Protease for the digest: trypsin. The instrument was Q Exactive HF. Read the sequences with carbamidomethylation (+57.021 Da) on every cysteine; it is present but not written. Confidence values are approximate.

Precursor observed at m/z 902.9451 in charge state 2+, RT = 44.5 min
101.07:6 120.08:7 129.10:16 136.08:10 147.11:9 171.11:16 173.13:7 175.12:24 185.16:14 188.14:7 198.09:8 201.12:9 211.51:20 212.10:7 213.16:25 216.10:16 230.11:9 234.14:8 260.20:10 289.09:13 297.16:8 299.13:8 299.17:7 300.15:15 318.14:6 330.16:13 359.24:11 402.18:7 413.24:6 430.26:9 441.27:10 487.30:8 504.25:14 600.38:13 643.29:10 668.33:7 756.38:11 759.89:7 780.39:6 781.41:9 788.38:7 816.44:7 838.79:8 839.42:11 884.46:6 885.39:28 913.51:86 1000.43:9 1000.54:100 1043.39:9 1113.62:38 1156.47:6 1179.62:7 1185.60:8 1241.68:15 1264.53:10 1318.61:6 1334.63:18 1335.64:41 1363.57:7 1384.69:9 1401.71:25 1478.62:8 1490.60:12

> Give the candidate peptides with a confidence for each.
1. SSTQCQLSPSEIQAIR - 0.99

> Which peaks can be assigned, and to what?
1000.54: y9, 913.51: y8, 1113.62: y10, 1401.71: y12, 175.12: y1, 1241.68: y11, 600.38: y5, 330.16: internal SEI, 359.24: y3, 756.38: y13-H2O++, 1384.69: y12-NH3, 487.30: y4, 402.18: internal CQL, 816.44: y7, 101.07: Imm-Q

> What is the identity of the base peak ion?
Peak m/z 1000.54 -> y9: the last 9 residues (SPSEIQAIR), charge 1+.

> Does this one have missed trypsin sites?
No.

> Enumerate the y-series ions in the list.
y1, y3, y4, y5, y7, y8, y9, y10, y11 and y12.

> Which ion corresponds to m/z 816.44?
The ion at m/z 816.44 is y7, corresponding to the last 7 residues (SEIQAIR), charge 1+.